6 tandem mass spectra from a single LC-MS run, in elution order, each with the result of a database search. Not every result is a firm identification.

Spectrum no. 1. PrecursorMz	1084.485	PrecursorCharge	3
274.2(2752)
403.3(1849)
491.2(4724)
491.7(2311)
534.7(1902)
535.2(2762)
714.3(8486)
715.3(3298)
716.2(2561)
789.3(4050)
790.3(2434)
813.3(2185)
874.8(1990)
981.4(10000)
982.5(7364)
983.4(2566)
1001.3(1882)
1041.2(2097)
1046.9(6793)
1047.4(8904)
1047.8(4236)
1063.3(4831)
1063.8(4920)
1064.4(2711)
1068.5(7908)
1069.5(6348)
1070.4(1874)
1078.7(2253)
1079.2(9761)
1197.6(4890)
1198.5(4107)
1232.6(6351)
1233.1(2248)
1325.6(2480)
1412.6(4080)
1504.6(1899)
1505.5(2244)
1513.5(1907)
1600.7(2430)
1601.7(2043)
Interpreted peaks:
y2	274.2
y3	403.3
y9²⁺	491.2
y10²⁺	534.7
y6	714.3
y6+i	715.3
b7	789.3
b7+i	790.3
y7	813.3
y16²⁺	874.8
y9	981.4
y9+i	982.5
y29³⁺	1046.9
y10	1068.5
y10+i	1069.5
precursor-H2O³⁺	1078.7
y11	1197.6
y11+i	1198.5
y12	1325.6
y13	1412.6
b14	1504.6
y14	1513.5
y15	1600.7
y15+i	1601.7
Best hit: IPQM(ox)ESSPNSSSQDFSTSQESPAVSSHEVR
Est. probability: 90%
Also possible: none found
Matched intensity: 61% | Observed mass: 3250.433 Da | Order not shown by the fragments: P2-S7, P8-D14, P22-A23, S25-H27, V29-R30

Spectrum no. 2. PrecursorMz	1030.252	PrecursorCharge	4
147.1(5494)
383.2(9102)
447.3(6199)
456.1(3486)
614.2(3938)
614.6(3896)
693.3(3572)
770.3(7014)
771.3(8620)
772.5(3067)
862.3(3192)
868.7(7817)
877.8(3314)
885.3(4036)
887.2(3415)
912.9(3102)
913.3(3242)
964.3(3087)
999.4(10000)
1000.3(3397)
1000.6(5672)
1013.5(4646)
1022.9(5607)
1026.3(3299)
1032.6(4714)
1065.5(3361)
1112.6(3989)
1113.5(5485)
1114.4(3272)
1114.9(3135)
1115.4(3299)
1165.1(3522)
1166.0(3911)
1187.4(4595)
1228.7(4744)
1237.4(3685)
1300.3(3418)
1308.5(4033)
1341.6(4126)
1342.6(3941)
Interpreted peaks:
y1	147.1
y4	447.3
y7	770.3
b8	862.3
b25³⁺ or b16²⁺	877.8
y8	885.3
b17²⁺	912.9
y9	999.4
y9+i	1000.3
y10	1112.6
Best hit: RHSTPIGISNYPESTIATSDVTSESM(ox)VEINDPLLGNEK
Est. probability: 90%
Also possible: none found
Matched intensity: 27% | Observed mass: 4116.979 Da | Order not shown by the fragments: R1-I8, S9-A17, T18-E28, P32-L34, G35-E37

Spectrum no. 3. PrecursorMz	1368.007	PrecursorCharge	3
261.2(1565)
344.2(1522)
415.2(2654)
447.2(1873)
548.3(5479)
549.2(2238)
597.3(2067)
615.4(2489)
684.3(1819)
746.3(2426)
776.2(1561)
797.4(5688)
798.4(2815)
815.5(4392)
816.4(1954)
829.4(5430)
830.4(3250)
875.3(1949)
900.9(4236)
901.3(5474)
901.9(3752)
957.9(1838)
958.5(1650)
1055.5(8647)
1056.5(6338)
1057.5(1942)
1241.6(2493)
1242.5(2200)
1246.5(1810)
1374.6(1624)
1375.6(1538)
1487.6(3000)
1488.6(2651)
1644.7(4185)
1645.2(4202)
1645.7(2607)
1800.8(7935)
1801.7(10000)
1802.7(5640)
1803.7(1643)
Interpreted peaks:
y2	261.2
y7²⁺	415.2
y3	447.2
y4	548.3
y4+i	549.2
b6-H2O	597.3
b6	615.4
b7-H2O	684.3
b8-H2O	797.4
b8-H2O+i	798.4
b8	815.5
b8+i	816.4
y7	829.4
y7+i	830.4
y16²⁺	901.3
y17²⁺	957.9
y8	958.5
y9	1055.5
y9+i	1056.5
y11	1241.6
y11+i	1242.5
y30²⁺	1644.7
y16	1800.8
y16+i	1801.7
Best hit: VTPVFASIPSDM(ox)TVEVGTNVQLPC(cam)SSQGEPEPAITWNK
Est. probability: 90%
Also possible: none found
Matched intensity: 69% | Observed mass: 4100.999 Da | Order not shown by the fragments: V1-A6, S7-I8, P9-Q21, P23-Q27, G28-E29, P32-I34, N37-K38

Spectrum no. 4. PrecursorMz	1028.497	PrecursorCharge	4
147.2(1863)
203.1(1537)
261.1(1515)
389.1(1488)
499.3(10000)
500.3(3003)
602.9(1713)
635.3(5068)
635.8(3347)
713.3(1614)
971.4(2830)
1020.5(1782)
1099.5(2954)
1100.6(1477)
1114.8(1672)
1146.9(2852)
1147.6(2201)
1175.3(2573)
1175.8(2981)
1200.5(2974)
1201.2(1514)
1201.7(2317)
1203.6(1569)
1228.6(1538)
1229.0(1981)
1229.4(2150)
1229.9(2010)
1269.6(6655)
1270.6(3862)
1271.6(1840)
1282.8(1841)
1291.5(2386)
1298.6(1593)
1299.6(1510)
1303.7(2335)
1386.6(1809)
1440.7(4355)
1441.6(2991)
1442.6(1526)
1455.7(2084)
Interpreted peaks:
b2	261.1
y4	499.3
y4+i	500.3
y6	713.3
y8	971.4
y9	1099.5
y9+i	1100.6
y10	1200.5
b11	1298.6
y11	1299.6
y12	1386.6
b13	1440.7
b13+i	1441.6
Best hit: FLSDLVNC(cam)HVIAAPSM(ox)VAM(ox)FENFVSVTQEEDVPQVR
Est. probability: 90%
Also possible: none found
Matched intensity: 37% | Observed mass: 4109.959 Da | Order not shown by the fragments: F1-L2, S3-I11, P14-V24, D31-V32, P33-R36

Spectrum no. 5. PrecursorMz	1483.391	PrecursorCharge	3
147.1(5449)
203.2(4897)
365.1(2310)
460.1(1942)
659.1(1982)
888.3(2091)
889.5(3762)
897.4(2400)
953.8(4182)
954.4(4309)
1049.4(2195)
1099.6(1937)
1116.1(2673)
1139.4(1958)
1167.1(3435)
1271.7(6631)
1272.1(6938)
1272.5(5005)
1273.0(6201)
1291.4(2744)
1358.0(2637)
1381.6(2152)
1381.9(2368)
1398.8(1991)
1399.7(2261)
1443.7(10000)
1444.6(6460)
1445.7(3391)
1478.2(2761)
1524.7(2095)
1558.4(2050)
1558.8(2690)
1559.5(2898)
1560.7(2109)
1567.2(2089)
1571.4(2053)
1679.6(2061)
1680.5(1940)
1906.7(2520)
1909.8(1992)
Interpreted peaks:
b8²⁺	460.1
y7	888.3
b16²⁺	897.4
b17²⁺	954.4
y22²⁺	1272.1
b12	1381.9
y12	1443.7
y12+i	1444.6
y13	1558.8
b15	1679.6
b15+i	1680.5
Best hit: AKEVSEFQEEGM(ox)NAINLPLSPISFELDPEDTLLEENEVR
Est. probability: 60%
Also possible: none found
Observed mass: 4447.151 Da

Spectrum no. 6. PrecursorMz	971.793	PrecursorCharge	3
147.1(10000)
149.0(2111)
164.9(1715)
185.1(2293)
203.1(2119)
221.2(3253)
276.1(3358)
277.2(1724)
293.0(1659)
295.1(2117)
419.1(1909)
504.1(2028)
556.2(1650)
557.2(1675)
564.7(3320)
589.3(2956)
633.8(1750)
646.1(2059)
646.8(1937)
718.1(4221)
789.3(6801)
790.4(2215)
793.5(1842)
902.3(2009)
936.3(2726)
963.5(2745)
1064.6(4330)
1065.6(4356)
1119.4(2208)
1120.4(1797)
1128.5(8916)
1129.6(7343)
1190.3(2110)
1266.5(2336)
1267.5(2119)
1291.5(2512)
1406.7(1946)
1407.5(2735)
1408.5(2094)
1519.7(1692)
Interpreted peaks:
y5²⁺	295.1
y3	419.1
y10²⁺	564.7
y5	589.3
b11²⁺	633.8
y11²⁺	646.8
y6	718.1
y7	789.3
y7+i	790.4
y8	902.3
b10	1119.4
b10+i	1120.4
y10	1128.5
y10+i	1129.6
b11	1266.5
b11+i	1267.5
y11	1291.5
y12	1406.7
y13	1519.7
Best hit: DTEM(ox)GQQSLLFQIDYPEIAEGIM(ox)PR
Est. probability: 90%
Also possible: none found
Matched intensity: 51% | Observed mass: 2912.357 Da | Order not shown by the fragments: D1-L10, P16-E17, G21-I22, M23-R25

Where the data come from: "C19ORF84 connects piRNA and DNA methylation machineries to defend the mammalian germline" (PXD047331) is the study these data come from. The sample was taken from Mus musculus. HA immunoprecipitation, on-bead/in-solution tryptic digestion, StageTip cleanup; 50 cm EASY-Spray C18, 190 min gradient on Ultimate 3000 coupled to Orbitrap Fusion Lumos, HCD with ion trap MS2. The digesting enzyme was trypsin. Recorded with HCD fragmentation (instrument: Orbitrap Fusion Lumos). Fragment tolerance: 0.5 m/z.